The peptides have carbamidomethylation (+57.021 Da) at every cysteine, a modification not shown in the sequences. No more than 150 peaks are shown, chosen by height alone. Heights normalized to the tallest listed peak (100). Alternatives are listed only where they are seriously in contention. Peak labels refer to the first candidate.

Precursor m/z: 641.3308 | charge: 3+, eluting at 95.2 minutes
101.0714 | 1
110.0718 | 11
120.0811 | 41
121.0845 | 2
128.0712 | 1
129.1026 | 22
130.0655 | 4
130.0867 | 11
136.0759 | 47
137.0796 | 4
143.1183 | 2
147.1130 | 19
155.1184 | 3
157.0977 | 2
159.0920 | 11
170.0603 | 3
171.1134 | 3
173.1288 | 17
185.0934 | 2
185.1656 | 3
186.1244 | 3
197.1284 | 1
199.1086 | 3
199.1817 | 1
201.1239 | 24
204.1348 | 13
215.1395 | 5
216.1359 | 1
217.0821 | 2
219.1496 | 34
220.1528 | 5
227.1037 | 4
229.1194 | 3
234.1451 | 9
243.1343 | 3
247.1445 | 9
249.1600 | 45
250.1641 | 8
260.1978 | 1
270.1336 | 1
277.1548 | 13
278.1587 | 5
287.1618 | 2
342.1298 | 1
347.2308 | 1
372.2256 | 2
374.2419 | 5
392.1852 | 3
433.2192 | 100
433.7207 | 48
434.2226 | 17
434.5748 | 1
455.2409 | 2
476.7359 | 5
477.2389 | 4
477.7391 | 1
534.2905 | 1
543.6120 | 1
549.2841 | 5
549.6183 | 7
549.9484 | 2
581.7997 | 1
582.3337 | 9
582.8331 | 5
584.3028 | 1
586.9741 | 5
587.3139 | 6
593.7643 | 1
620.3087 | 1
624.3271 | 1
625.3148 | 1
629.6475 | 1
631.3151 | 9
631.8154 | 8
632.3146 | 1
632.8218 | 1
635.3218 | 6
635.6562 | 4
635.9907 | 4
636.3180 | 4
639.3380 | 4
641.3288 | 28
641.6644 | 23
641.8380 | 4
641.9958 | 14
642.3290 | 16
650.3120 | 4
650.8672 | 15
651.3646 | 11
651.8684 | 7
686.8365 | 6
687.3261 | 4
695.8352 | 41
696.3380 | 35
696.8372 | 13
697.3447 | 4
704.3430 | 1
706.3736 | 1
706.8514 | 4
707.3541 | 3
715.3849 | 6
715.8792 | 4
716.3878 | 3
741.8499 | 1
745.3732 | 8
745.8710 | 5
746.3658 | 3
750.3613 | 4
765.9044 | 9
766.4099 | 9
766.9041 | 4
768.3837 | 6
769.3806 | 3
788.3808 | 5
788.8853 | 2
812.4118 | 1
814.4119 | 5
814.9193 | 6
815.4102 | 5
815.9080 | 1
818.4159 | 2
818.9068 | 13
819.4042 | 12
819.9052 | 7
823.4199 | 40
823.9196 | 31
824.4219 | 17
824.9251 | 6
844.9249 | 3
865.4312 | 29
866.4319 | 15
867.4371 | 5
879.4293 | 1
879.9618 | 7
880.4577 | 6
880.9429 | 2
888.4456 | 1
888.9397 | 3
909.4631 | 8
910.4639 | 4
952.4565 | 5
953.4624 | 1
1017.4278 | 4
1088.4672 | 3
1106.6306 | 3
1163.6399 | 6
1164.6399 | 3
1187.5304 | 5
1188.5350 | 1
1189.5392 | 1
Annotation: y_1 at 147.11, y_2 at 234.15, y_3 at 347.23, y_10 at 1106.63, y_11 at 1163.64, y_11^2+ at 582.33, y_12^2+ at 650.87, y_13^2+ at 715.38, y_14^2+ at 765.90, y_15^2+ at 823.42, y_15^3+ at 549.28, y_16^2+ at 879.96, y_16^3+ at 586.97, b_2 at 277.15, b_3 at 392.19, b_10 at 1088.47, b_14^2+ at 788.38, b_15^2+ at 844.92, b_16^2+ at 888.45, y_1-H2O at 129.10, y_1-NH3 at 130.09, y_2-H2O at 216.14, y_13-H2O^2+ at 706.37, y_15-H2O^2+ at 814.41, y_15-NH3^2+ at 814.92, b_16-H2O^2+ at 879.43, a_2 at 249.16, p-H2O^3+ at 635.32, p^3+ at 641.33, internal-FLL at 374.24, Q immonium at 101.07, H immonium at 110.07, F immonium at 120.08, Y immonium at 136.08, F immonium 13C at 121.08, Y immonium 13C at 137.08, a_2 13C at 250.16, b_2 13C at 278.16, y_15^3+ 13C at 549.62, y_15^3+ 13C2 at 549.95, y_11^2+ 13C at 582.83, y_16^3+ 13C at 587.31, p-H2O^3+ 13C at 635.66, p-H2O^3+ 13C2 at 635.99, p^3+ 13C at 641.66, p^3+ 13C2 at 642.00, p^3+ 13C3 at 642.33, y_12^2+ 13C at 651.36, y_12^2+ 13C2 at 651.87, y_14^2+ 13C at 766.41, b_14^2+ 13C at 788.89, y_15^2+ 13C at 823.92, y_15^2+ 13C2 at 824.42, y_15^2+ 13C3 at 824.93, y_16^2+ 13C at 880.46, y_11 13C at 1164.64
Top candidate: YIDTEHGGSQARFLLSK
P(correct): 0.99
Theoretical neutral mass: 1920.9694 Da | Precursor error: +0.6 ppm | Intensity explained: 47% | Cleavages seen: 11 of 16 | Protein's organism: Homo sapiens

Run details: The sample analysed here came from Homo sapiens. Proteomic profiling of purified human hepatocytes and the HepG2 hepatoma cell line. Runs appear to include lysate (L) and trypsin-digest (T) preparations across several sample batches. Digestion enzyme: trypsin. Fragmented by HCD.